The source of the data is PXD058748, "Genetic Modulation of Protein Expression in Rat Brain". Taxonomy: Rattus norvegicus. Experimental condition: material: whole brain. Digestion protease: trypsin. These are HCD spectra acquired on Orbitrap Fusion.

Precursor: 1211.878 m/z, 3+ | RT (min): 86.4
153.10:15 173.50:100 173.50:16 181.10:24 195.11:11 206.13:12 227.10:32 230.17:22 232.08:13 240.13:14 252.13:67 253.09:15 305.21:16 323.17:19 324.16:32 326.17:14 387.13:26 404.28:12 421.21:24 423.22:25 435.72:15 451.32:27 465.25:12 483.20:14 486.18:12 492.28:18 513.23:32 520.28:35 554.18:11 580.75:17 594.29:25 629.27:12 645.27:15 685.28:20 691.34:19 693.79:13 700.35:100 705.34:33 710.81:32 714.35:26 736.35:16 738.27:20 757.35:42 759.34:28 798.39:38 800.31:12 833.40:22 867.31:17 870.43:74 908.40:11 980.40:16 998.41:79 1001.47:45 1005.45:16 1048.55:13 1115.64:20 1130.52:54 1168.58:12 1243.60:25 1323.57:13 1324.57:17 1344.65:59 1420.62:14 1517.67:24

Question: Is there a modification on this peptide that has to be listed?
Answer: Yes (a TMTpro tag on the N-terminus, carbamidomethylation on C1, oxidation on M8 and carbamidomethylation on C13).

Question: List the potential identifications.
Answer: [TMTpro]-C[Carbamidomethyl]EYLMELM[Oxidation]TPAAC[Carbamidomethyl]PEPPPEVPTDGDHDEL (confidence 0.98)

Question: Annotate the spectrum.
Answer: 240.13 int PAA | 305.21 cleaved tag | 324.16 int PEP | 326.17 int PEV | 387.13 int C[Carbamidomethyl]PE | 421.21 int PEPP | 423.22 int PPEV | 465.25 b1 | 486.18 int PTDGD | 513.23 y4 | 520.28 int PPPEV | 594.29 b2 | 685.28 y6 | 710.81 y13++ | 757.35 b3 | 759.34 y14++ | 800.31 y7 | 870.43 b4 | 980.40 y9-H2O | 998.41 y9 | 1001.47 b5 | 1130.52 b6 | 1243.60 b7 | 1323.57 y12 | 1324.57 y12 isotope | 1420.62 y13 | 1517.67 y14